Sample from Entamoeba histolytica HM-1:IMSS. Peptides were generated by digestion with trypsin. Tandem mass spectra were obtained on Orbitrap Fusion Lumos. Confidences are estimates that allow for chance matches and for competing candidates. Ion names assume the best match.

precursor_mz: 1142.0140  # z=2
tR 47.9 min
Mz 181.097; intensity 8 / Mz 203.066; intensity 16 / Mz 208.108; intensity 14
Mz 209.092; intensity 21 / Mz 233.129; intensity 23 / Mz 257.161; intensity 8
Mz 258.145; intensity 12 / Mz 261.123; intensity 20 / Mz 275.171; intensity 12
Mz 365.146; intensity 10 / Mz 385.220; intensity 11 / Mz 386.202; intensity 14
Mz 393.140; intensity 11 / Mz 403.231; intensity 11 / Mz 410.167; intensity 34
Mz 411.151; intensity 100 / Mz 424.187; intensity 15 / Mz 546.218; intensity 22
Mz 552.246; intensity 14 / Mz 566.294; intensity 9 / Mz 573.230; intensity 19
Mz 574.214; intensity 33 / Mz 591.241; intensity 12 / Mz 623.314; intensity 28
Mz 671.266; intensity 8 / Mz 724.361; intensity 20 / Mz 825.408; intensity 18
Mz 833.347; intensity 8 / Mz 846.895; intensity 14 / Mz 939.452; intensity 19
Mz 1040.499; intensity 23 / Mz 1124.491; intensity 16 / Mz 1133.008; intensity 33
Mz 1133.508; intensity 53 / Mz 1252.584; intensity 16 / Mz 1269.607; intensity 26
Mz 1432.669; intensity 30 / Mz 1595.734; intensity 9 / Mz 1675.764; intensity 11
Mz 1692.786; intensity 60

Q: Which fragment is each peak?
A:
- 275.171: y2 +QK
- 403.231: y3 +Q
- 566.294: y4 +Y
- 623.314: y5 +G
- 724.361: y6 +T
- 825.408: y7 +T
- 939.452: y8 +N
- 1040.499: y9 +T
- 1269.607: y11 +QT
- 1432.669: y12 +Y
- 1595.734: y13 +Y
- 1692.786: y14 +P
- 846.895: y14^2+
- 591.241: b5
- 257.161: y2-H2O
- 258.145: y2-NH3
- 385.220: y3-H2O
- 386.202: y3-NH3
- 1252.584: y11-NH3
- 1675.764: y14-NH3
- 208.108: b2-H2O
- 209.092: b2-NH3
- 410.167: b4-H2O
- 411.151: b4-NH3
- 573.230: b5-H2O
- 574.214: b5-NH3
- 671.266: b6-NH3
- 833.347: b7-H2O
- 1133.008: parent-H2O^2+
- 1133.508: parent-NH3^2+
- 203.066: int SD
- 233.129: int YP-CO
- 261.123: int YP
- 424.187: int YPY
- 552.246: int PYYQ

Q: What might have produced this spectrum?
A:
  QPSDYPYYQTTNTTGYQQK 99%

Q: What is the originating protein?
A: Uncharacterized protein (EHI_178820, C4LUU6), residues 189 to 207 (not unique: other genes encoding it, 1).

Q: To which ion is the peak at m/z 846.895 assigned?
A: m/z 846.895: y14^2+, the last 14 residues (PYYQTTNTTGYQQK), charge 2+.